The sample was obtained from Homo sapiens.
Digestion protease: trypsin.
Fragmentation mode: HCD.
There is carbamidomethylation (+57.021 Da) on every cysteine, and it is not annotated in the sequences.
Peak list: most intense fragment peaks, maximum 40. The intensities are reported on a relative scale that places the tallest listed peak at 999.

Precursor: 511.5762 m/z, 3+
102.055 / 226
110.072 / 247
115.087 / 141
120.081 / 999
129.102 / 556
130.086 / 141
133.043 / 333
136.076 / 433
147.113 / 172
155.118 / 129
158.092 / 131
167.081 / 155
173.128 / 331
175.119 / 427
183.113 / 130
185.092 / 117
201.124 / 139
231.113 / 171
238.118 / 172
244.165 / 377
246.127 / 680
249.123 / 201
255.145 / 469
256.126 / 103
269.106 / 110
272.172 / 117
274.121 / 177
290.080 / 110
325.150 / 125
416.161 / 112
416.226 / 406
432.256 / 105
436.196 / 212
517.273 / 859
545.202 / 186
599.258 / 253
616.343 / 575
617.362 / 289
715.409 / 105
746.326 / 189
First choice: CLPSACEVVTGSPR
Match probability: 99%
Formula: C62H105N19O22S2; Mass error: -3.6 ppm; Explained intensity: 44%; Bond coverage: 7 of 13; Organism: Homo sapiens
Fragment annotation: 517.27 -> y(5)+ | 246.13 -> a(2)+ | 616.34 -> y(6)+ | 255.15 -> y(2)-NH3+ | 175.12 -> y(1)+ | 416.23 -> y(4)+ | 133.04 -> a(1)+ | 102.06 -> immonium E | 545.20 -> internal PSACE | 274.12 -> b(2)+ | 158.09 -> y(1)-NH3+ | 272.17 -> y(2)+ | 416.16 -> internal PSAC | 715.41 -> y(7)+